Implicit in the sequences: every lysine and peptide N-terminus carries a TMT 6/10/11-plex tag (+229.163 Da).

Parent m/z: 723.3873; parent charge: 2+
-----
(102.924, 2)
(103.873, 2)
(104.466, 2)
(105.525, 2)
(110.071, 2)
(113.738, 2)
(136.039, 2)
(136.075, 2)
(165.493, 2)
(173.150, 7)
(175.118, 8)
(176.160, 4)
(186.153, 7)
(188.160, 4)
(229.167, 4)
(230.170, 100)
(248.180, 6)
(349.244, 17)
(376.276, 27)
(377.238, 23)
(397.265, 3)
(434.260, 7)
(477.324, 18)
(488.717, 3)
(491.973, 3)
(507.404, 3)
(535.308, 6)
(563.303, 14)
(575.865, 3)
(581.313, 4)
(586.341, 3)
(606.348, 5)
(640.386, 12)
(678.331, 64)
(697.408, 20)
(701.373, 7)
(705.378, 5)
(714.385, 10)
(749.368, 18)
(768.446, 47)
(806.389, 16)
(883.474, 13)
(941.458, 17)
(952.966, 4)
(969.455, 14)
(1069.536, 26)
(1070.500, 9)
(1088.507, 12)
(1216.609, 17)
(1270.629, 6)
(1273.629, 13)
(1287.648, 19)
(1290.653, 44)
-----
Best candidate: FGEDAGYTK - high
Modified residues: only the fixed ones
Formula: C60[13C]8H102N12[15N]2O20
Calculated monoisotopic mass: 1444.7604 Da
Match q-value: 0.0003
Fragment assignments: 136.075 (Imm-Y) | 230.170 (cleaved tag) | 349.244 (a1) | 376.276 (y1) | 377.238 (b1) | 434.260 (b2) | 477.324 (y2) | 535.308 (a3) | 563.303 (b3) | 640.386 (y3) | 678.331 (b4) | 697.408 (y4) | 714.385 (precursor-H2O++) | 749.368 (b5) | 768.446 (y5) | 806.389 (b6) | 883.474 (y6) | 941.458 (a7) | 969.455 (b7) | 1069.536 (y8) | 1070.500 (b8)

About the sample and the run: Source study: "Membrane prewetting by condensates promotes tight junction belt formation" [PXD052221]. The sample derives from Canis lupus familiaris. Experimental condition: strain: MDCK-II. Proteins were digested with trypsin. Instrument used: Orbitrap Fusion Lumos.